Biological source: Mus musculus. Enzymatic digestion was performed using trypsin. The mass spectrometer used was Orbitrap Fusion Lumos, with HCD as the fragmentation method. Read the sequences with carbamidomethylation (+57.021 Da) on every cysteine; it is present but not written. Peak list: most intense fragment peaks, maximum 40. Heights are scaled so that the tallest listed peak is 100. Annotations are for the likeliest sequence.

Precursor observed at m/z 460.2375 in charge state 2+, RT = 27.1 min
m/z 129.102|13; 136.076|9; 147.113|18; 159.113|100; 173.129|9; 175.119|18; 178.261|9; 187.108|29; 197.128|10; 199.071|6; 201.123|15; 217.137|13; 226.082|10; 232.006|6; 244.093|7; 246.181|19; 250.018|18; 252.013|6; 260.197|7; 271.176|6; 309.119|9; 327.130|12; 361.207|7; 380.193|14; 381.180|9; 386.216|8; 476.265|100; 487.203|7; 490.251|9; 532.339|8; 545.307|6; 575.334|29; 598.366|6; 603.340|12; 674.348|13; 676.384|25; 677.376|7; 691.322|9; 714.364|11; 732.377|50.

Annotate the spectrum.
175.119 = y1 +R, 476.265 = y4 +GML, 575.334 = y5 +V, 676.384 = y6 +T, 244.093 = b2 +EN, 271.176 = y2-NH3, 226.082 = b2-H2O, 327.130 = b3-H2O

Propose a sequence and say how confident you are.
  ENTVGMLR: 99%

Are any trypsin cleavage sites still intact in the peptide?
No missed sites.

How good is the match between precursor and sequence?
m/z (calc) = 460.2369; error = +1.2 ppm.

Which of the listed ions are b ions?
b2.